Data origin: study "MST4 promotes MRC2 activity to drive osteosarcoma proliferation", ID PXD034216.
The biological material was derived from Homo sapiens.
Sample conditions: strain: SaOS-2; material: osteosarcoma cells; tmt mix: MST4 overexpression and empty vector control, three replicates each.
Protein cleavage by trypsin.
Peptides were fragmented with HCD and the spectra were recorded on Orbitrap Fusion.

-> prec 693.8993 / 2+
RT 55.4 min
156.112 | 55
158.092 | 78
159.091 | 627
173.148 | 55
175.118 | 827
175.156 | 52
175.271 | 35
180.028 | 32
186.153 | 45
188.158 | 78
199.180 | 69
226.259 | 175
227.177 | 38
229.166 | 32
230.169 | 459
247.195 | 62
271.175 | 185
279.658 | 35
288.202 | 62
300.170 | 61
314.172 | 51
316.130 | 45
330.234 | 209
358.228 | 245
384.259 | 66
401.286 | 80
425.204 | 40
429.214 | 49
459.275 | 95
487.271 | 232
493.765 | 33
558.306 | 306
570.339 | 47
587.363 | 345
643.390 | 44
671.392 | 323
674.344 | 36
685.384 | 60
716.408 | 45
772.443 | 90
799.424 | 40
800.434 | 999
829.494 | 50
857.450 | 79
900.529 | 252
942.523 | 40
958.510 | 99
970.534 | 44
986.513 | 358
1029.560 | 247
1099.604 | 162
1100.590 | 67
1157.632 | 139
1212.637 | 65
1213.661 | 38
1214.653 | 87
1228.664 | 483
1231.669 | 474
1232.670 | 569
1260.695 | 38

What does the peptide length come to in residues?
It contains 9 residues.

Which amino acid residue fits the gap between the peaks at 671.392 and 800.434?
The difference is 129.042, which corresponds to glutamate (E), residue mass 129.043.

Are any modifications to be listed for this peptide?
Yes, the peptide is modified: a TMT 6/10/11-plex tag on the N-terminus.

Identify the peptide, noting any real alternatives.
(+229.16)-QEALEWLIR [almost certain, 99%]

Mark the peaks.
  158.092 y_1-NH3
  159.091 immonium W
  175.118 y_1
  199.180 LI-CO internal
  227.177 LI internal
  230.169 intact tag
  271.175 y_2-NH3
  288.202 y_2
  300.170 WL internal
  314.172 EAL internal
  316.130 EW internal
  330.234 a_1
  358.228 b_1
  384.259 y_3-NH3
  401.286 y_3
  429.214 LEW internal
  459.275 a_2
  487.271 b_2
  558.306 b_3
  570.339 y_4-NH3
  587.363 y_4
  671.392 b_4
  685.384 precursor-NH3++
  716.408 y_5
  772.443 a_5
  800.434 b_5
  829.494 y_6
  900.529 y_7
  986.513 b_6
  1099.604 b_7

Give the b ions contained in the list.
b1, b2, b3, b4, b5, b6 and b7.

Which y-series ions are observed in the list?
y1, y2, y3, y4, y5, y6 and y7.

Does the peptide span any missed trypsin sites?
None.

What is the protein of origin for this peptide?
Xaa-Pro aminopeptidase 1 (XPNPEP1, Q9NQW7), residues 606 to 614.